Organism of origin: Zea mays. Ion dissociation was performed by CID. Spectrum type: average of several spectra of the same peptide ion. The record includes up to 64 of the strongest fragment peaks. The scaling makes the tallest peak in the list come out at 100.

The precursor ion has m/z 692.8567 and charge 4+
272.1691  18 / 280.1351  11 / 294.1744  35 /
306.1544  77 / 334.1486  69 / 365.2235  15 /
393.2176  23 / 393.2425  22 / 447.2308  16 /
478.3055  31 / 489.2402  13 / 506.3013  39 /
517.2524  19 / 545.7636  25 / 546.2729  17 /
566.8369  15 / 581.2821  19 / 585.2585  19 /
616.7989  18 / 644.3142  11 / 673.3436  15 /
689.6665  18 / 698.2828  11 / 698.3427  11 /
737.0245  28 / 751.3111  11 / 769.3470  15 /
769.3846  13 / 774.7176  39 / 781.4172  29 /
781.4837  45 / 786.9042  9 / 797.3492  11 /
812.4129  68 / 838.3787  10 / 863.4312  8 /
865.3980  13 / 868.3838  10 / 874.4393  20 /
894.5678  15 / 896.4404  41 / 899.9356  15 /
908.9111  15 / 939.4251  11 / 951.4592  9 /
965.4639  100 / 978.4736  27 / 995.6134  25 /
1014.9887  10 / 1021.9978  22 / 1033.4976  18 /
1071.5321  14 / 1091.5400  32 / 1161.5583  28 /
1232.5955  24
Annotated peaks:
294.1744 → y2
393.2425 → y3
781.4172 → y7
896.4404 → y8
1033.4976 → y9
517.2524 → y9++
545.7636 → y10++
1161.5583 → y11
581.2821 → y11++
1232.5955 → y12
616.7989 → y12++
673.3436 → y13++
786.9042 → y15++
965.4639 → y18++
689.6665 → y19+++
737.0245 → y21+++
774.7176 → y22+++
812.4129 → y23+++
874.4393 → y24+++
334.1486 → b2
447.2308 → b3
306.1544 → a2
280.1351 → internal AAH
393.2176 → internal LAAH
585.2585 → internal PEMNL
698.3427 → internal PEMNLL
546.2729 → y10++ 13C
Candidate sequences:
* FWILAAHPEMNLLAAGHDSGMIVFK (99%)
Theoretical neutral mass: 2767.3978 Da
Share of listed intensity explained: 63%
Cleavages seen: 16 of 24
Residues the ladder does not order: P8-M10, N11-L12, S19-I22, F24-K25